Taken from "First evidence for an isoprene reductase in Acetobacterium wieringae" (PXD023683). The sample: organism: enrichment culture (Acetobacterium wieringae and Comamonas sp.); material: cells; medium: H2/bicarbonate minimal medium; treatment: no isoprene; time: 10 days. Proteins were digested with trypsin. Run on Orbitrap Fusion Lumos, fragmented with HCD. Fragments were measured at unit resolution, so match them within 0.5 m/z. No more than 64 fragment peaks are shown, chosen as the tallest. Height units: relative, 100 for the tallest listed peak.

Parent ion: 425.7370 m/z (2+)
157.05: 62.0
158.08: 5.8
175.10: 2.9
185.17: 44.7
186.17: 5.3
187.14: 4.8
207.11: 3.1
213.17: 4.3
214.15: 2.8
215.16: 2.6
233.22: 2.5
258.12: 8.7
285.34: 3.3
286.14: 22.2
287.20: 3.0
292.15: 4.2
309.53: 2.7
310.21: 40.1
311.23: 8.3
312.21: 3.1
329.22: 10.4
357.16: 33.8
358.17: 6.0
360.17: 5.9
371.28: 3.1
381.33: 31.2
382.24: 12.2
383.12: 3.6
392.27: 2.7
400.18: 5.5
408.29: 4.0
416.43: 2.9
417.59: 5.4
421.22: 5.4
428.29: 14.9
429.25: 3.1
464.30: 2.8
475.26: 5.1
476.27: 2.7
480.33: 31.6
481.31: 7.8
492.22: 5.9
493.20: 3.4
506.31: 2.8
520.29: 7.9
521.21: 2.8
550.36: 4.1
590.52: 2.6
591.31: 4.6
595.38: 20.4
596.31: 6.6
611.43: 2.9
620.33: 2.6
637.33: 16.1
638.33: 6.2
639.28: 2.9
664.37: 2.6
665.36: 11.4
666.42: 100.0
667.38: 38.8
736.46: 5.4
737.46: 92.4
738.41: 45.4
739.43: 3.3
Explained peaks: 310.21 -> y2 +YK, 381.33 -> y3 +A, 480.33 -> y4 +V, 595.38 -> y5 +D, 666.42 -> y6 +A, 737.46 -> y7 +A, 185.17 -> b2 +LA, 371.28 -> b4 +AD, 157.05 -> a2, 481.31 -> y4 iso1, 596.31 -> y5 iso1, 667.38 -> y6 iso1, 738.41 -> y7 iso1
Putative peptide: LAADVAYK
Confidence: confident, 99%
Modifications: none
Calculated monoisotopic mass: 849.4596 Da
Precursor mass error: -0.2 ppm
Neutral mass: 849.459 Da